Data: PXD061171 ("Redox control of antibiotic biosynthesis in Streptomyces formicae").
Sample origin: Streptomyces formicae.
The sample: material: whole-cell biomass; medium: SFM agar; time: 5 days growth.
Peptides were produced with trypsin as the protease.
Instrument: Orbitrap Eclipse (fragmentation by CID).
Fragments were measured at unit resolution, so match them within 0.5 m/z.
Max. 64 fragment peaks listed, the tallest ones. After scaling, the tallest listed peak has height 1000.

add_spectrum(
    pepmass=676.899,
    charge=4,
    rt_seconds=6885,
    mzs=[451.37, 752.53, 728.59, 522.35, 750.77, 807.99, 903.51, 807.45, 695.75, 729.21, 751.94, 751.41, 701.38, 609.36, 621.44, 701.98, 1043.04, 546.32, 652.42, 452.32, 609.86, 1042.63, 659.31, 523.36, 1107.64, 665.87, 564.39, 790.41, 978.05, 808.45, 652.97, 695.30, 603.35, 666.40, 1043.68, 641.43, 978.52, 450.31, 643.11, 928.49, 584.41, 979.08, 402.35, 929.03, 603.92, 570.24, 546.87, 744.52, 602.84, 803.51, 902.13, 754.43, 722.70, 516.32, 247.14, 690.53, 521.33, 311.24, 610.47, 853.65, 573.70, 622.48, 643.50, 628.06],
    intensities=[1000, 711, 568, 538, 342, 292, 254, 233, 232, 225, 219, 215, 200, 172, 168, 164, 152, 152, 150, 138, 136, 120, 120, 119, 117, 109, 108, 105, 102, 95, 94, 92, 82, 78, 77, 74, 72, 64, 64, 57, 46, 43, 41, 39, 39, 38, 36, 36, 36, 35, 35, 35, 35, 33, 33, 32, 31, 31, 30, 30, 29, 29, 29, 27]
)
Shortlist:
1. (+304.21)-NTAVLVEDAIAVLQNVEVAK(+304.21): secure, 99%
PTMs: a TMTpro tag on the N-terminus and a TMTpro tag on K20 | Elemental formula: C108[13C]14H208N26[15N]4O37 | Cleavages seen: 13 of 19 | Protein: cAMP-binding proteins-catabolite gene activator and regulatory subunit of cAMP-dependent protein kinase (KY5_2744, A0A291Q809) | Position in protein: 438-457 | Organism: Streptomyces formicae | Neutral mass: 2703.567 Da | Cleavage: one end was not made by the enzyme | Order not fixed by the main ion series: N1-V4, E7-A9, Q14-N15
Peak annotations: y(3) 2+ (311.24), y(1) (451.37), y(1) isotope (452.32), y(2) (522.35), y(2) isotope (523.36), y(7) 2+ (546.32), y(8) 2+ (602.84), y(3) (621.44), y(3) isotope (622.48), y(9) 2+ (652.42), b(10) 2+ (665.87), b(4) (690.53), b(11) 2+ (701.38), y(11) 2+ (744.52), b(12) 2+ (751.41), b(5) (803.51), b(13) 2+ (807.45), y(14) 2+ (902.13), b(15) 2+ (928.49), b(16) 2+ (978.05), b(17) 2+ (1043.04)